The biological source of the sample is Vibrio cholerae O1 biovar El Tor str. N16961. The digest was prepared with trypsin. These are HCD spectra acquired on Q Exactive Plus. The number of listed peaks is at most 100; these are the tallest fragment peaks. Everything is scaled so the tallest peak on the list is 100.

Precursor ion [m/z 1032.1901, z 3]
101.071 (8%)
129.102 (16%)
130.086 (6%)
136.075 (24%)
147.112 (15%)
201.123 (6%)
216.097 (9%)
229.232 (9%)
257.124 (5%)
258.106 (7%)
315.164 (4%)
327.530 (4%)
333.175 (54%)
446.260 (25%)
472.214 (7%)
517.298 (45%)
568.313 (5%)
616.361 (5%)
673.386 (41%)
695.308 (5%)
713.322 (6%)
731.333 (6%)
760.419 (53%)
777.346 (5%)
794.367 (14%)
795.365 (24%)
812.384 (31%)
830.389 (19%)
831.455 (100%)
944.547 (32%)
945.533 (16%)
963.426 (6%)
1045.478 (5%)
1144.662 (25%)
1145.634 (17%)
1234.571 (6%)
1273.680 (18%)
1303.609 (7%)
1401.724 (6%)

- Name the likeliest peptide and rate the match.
  SQQQGTTVSAGLGSLDYQELSIASGVAIGEK
Reliability: high
Other contenders: nothing close

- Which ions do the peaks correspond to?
  101.071 (imm. Q); 129.102 (y1-H2O); 130.086 (y1-NH3); 136.075 (imm. Y); 147.112 (y1); 201.123 (internal TV); 216.097 (b2); 257.124 (internal QQ); 258.106 (internal QE); 315.164 (y3-H2O); 333.175 (y3); 446.260 (y4); 472.214 (b4); 517.298 (y5); 616.361 (y6); 673.386 (y7); 713.322 (b7-H2O); 731.333 (b7); 760.419 (y8); 812.384 (b8-H2O); 830.389 (b8); 831.455 (y9); 944.547 (y10); 1045.478 (b11); 1144.662 (y12); 1273.680 (y13)

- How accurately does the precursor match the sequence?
  Calculated m/z 1032.1895 implies an error of +0.6 ppm.